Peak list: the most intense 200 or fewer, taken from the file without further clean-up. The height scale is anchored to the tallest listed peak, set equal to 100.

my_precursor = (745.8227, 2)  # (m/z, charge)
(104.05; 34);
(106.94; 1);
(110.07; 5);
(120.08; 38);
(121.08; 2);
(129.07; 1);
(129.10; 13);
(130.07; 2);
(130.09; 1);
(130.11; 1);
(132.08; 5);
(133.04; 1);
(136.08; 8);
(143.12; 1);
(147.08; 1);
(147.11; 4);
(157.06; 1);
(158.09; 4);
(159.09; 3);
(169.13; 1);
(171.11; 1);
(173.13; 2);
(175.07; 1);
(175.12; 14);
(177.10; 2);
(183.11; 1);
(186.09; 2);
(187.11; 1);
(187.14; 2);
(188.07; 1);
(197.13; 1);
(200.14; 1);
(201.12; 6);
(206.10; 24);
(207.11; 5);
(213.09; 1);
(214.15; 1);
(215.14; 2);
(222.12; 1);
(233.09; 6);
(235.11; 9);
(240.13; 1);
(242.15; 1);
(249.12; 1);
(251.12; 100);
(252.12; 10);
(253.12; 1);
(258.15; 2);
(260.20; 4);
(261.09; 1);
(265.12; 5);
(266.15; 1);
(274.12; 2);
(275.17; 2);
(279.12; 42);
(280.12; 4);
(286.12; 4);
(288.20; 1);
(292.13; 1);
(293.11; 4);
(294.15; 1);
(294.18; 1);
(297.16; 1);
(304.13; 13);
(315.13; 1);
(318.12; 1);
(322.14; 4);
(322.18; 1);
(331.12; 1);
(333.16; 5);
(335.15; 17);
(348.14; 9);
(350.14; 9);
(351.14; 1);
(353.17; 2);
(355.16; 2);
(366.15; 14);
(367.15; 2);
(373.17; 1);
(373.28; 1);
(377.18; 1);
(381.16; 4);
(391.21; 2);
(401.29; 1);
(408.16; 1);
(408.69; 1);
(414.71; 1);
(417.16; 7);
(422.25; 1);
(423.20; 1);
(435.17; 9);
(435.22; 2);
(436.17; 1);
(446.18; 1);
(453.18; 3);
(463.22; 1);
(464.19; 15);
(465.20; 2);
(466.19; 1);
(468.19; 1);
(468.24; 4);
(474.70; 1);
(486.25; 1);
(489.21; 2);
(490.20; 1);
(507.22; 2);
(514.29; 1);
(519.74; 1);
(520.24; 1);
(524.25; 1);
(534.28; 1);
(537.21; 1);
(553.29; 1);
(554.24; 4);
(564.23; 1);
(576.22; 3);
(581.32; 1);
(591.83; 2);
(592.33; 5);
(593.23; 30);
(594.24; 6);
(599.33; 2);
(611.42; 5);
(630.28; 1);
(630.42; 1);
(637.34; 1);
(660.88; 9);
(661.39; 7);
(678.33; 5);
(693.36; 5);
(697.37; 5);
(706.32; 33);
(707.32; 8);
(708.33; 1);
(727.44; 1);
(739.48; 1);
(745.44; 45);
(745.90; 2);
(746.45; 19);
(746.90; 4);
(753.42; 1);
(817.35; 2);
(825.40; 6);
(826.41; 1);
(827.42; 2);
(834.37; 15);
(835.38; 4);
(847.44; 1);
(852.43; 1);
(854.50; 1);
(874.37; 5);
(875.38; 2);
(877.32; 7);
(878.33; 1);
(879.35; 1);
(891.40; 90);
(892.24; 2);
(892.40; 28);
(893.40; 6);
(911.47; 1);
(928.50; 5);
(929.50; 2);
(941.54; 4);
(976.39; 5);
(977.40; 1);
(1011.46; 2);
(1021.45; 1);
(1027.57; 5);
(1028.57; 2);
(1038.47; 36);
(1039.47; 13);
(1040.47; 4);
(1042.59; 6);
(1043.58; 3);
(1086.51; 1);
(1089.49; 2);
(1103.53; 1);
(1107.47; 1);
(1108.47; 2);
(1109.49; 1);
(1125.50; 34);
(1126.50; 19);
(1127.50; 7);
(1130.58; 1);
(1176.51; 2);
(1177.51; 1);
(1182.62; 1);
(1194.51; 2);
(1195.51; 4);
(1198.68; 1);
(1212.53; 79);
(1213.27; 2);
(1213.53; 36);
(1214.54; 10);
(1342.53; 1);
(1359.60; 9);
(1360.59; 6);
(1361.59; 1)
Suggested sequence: MFSSFGQIEEC[+57.0215]R - secure
Chemical formula: C63H95N17O21S2; Monoisotopic mass: 1489.6330 Da; Error: -1.4 ppm; Share of listed intensity explained: 68%; Protein: CUGBP Elav-like family member 1 (CELF1, Q92879); Location: 127-138; Organism: Homo sapiens; Measured neutral mass: 1489.631 Da; Residues whose order the peaks leave open: none
Peak identities: 175.12 y1; 335.15 y2; 464.19 y3; 593.23 y4; 706.32 y5; 834.37 y6; 891.40 y7; 1038.47 y8; 519.74 y8++; 1125.50 y9; 1212.53 y10; 1359.60 y11; 279.12 b2; 366.15 b3; 453.18 b4; 158.09 y1-NH3; 318.12 y2-NH3; 446.18 y3-H2O; 817.35 y6-NH3; 408.69 y6-H2O++; 874.37 y7-NH3; 1021.45 y8-NH3; 1108.47 y9-NH3; 554.24 y9-H2O++; 1194.51 y10-H2O; 1195.51 y10-NH3; 348.14 b3-H2O; 435.17 b4-H2O; 251.12 a2; 147.08 internal SS-CO; 157.06 internal SS-H2O; 175.07 internal SS; 186.09 internal GQ; 207.11 internal FS-CO; 214.15 internal QI-CO; 235.11 internal FS; 242.15 internal QI; 274.12 internal SFG-H2O; 292.13 internal SFG; 304.13 internal FSS-H2O; 322.14 internal FSS; 333.16 internal FGQ; 104.05 imm(M); 120.08 imm(F); 133.04 imm(C(cam)); 121.08 imm(F) iso1; 252.12 a2 iso1; 280.12 b2 iso1; 367.15 b3 iso1; 436.17 b4-H2O iso1; 520.24 y8++ iso1; 594.24 y4 iso1; 707.32 y5 iso1; 892.40 y7 iso1; 893.40 y7 iso2; 1039.47 y8 iso1; 1040.47 y8 iso2; 1109.49 y9-NH3 iso1; 1126.50 y9 iso1; 1127.50 y9 iso2; 1213.53 y10 iso1; 1214.54 y10 iso2; 1360.59 y11 iso1; 1361.59 y11 iso2

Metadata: Sampled organism(s): Homo sapiens. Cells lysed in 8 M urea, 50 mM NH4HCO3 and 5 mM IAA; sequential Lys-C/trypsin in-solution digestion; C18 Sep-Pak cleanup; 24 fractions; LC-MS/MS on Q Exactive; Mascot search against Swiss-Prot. Experimental condition: run type: fraction series; strain: Hep3B; material: cells; health: hepatocellular carcinoma; method: Q Exactive, data-dependent LC-MS/MS; fraction: fraction 8. Note that fragmentation was by HCD.